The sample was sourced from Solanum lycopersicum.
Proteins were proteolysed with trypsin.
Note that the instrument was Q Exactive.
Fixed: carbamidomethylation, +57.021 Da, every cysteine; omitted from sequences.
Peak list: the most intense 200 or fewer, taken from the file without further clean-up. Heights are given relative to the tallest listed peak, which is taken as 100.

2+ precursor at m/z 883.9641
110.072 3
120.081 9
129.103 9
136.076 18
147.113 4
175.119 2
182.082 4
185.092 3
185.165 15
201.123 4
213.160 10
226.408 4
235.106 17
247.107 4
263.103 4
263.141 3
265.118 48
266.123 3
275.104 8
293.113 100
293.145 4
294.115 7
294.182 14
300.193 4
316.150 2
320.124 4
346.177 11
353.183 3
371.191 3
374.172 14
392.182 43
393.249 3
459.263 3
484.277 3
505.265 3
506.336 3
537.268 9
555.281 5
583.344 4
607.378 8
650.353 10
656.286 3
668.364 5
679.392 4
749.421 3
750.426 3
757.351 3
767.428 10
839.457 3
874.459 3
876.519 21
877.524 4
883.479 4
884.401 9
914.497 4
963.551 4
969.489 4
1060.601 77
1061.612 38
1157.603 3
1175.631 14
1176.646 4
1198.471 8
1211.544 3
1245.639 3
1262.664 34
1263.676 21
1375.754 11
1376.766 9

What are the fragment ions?
120.081 F immonium, 129.103 y1-H2O, 136.076 Y immonium, 147.113 y1, 185.092 internal PS, 185.165 internal VI-CO, 201.123 internal IS, 213.160 internal VI, 263.141 internal YV, 265.118 a2, 266.123 a2 iso1, 275.104 b2-H2O, 293.113 b2, 294.115 b2 iso1, 294.182 y2, 300.193 internal VIS, 316.150 internal ISD, 371.191 internal PTAT, 374.172 b3-H2O, 392.182 b3, 393.249 y3, 484.277 internal PTATI, 505.265 b4, 506.336 y4, 555.281 internal PSPTAT, 583.344 internal PTATIV, 607.378 y5, 876.519 y8, 877.524 y8 iso1, 963.551 y9, 1060.601 y10, 1061.612 y10 iso1, 1175.631 y11, 1245.639 y12-NH3, 1262.664 y12, 1263.676 y12 iso1, 1375.754 y13, 1376.766 y13 iso1

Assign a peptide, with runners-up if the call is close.
EYVISDPSPTATIVFK
Reliability: 99%

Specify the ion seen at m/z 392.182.
m/z 392.182 is b3: the first 3 residues (EYV), charge 1+.